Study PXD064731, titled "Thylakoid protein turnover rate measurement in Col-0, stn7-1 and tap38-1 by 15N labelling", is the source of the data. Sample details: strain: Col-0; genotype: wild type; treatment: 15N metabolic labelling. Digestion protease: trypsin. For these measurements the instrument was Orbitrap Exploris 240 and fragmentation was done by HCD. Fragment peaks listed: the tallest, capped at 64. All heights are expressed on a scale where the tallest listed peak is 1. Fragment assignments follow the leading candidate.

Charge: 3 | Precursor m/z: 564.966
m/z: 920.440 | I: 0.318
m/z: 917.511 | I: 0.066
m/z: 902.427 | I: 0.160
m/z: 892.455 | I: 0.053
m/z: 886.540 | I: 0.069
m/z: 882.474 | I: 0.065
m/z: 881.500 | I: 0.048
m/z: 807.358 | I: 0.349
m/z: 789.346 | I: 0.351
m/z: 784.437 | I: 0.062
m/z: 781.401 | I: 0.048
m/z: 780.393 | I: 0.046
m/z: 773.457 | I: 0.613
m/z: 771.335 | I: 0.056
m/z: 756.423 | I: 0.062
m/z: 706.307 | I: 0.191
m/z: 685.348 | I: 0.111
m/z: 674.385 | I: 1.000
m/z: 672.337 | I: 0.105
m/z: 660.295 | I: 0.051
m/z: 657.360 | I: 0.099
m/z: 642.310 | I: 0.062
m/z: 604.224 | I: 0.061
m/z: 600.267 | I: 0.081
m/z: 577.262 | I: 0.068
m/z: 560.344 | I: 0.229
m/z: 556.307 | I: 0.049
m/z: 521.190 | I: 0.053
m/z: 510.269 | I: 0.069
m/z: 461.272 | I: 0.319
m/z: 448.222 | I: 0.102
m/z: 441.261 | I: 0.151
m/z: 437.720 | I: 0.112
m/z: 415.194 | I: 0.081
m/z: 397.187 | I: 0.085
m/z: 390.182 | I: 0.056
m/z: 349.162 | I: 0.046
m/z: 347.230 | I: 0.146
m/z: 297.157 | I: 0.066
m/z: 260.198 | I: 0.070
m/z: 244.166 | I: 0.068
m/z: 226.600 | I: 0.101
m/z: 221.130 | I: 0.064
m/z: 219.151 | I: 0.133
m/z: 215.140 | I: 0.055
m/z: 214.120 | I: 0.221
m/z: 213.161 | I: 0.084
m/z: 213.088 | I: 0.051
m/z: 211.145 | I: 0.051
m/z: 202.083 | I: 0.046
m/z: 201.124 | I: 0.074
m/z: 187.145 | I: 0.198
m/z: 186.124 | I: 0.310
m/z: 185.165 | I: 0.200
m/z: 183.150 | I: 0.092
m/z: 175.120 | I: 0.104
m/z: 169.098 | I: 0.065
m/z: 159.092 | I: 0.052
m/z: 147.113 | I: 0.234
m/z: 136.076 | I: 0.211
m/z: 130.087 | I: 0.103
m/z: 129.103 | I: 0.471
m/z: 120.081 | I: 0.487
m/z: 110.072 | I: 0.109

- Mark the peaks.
  * 120.08 = imm F
* 129.10 = y1-18
* 130.09 = y1-17
* 147.11 = y1
* 169.10 = b2-17
* 185.17 = internal LV-28
* 186.12 = b2
* 187.15 = internal TL-28
* 201.12 = internal SI
* 202.08 = internal NS
* 213.16 = internal LV
* 214.12 = internal VN
* 215.14 = internal TL
* 260.20 = y2
* 347.23 = y3
* 415.19 = internal NVNS
* 448.22 = b4
* 461.27 = y4
* 521.19 = internal FDEE
* 560.34 = y5
* 577.26 = b5
* 657.36 = y6-17
* 672.34 = y12-17^2
* 674.39 = y6
* 706.31 = b6
* 756.42 = y7-17
* 773.46 = y7
* 789.35 = b7-18
* 807.36 = b7
* 886.54 = y8
* 902.43 = b8-18
* 920.44 = b8

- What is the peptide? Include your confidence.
  GKFDEETLVNVNSIK (prob. 99%)

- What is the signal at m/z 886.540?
  The ion y8 accounts for m/z 886.540: the last 8 residues (LVNVNSIK), charge 1+.